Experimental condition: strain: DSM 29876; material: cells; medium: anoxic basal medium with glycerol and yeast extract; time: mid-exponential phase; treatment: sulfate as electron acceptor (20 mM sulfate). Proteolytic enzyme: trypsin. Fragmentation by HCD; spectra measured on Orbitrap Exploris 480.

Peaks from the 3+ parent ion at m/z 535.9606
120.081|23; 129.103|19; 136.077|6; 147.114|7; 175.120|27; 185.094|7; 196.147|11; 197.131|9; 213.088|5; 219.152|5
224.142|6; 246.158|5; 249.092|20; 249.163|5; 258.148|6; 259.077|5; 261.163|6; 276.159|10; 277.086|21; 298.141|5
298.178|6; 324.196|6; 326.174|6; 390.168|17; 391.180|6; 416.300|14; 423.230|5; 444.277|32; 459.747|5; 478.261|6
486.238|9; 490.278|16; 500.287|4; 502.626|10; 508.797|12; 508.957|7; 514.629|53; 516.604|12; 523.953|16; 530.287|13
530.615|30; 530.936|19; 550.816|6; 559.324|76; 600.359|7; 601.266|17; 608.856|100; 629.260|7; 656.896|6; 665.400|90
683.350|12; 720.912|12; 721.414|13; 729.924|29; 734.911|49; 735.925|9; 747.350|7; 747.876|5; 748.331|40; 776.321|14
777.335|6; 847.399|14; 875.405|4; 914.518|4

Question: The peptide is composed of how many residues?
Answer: Residues: 13.

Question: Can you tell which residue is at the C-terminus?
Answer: Arginine, i.e. R.

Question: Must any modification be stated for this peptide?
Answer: Yes. Present: oxidation on M1.

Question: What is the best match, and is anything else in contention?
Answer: M[Oxidation]ELVTESRLDKLR (confidence 99%)

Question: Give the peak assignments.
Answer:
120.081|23 [n/a]; 129.103|19 [n/a]; 136.077|6 [n/a]; 147.114|7 [n/a]; 175.120|27 [y1]; 185.094|7 [n/a]; 196.147|11 [n/a]; 197.131|9 [n/a]; 213.088|5 [b2-CH4SO]; 219.152|5 [n/a]
224.142|6 [n/a]; 246.158|5 [n/a]; 249.092|20 [a2]; 249.163|5 [n/a]; 258.148|6 [n/a]; 259.077|5 [b2-H2O]; 261.163|6 [n/a]; 276.159|10 [n/a]; 277.086|21 [b2]; 298.141|5 [n/a]
298.178|6 [n/a]; 324.196|6 [n/a]; 326.174|6 [b3-CH4SO]; 390.168|17 [b3]; 391.180|6 [n/a]; 416.300|14 [y3]; 423.230|5 [n/a]; 444.277|32 [y7^2]; 459.747|5 [n/a]; 478.261|6 [n/a]
486.238|9 [n/a]; 490.278|16 [n/a]; 500.287|4 [y8-NH3^2]; 502.626|10 [n/a]; 508.797|12 [y8^2]; 508.957|7 [n/a]; 514.629|53 [precursor-CH4SO^3]; 516.604|12 [n/a]; 523.953|16 [n/a]; 530.287|13 [precursor-NH3^3]
530.615|30 [n/a]; 530.936|19 [n/a]; 550.816|6 [y9-NH3^2]; 559.324|76 [y9^2]; 600.359|7 [n/a]; 601.266|17 [n/a]; 608.856|100 [y10^2]; 629.260|7 [n/a]; 656.896|6 [n/a]; 665.400|90 [y11^2]
683.350|12 [n/a]; 720.912|12 [y12-H2O^2]; 721.414|13 [y12-NH3^2]; 729.924|29 [y12^2]; 734.911|49 [n/a]; 735.925|9 [n/a]; 747.350|7 [n/a]; 747.876|5 [n/a]; 748.331|40 [n/a]; 776.321|14 [n/a]
777.335|6 [n/a]; 847.399|14 [n/a]; 875.405|4 [n/a]; 914.518|4 [n/a]

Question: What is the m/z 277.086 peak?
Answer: The peak at m/z 277.086 is assigned to b2, which represents the first 2 residues (ME), charge 1+.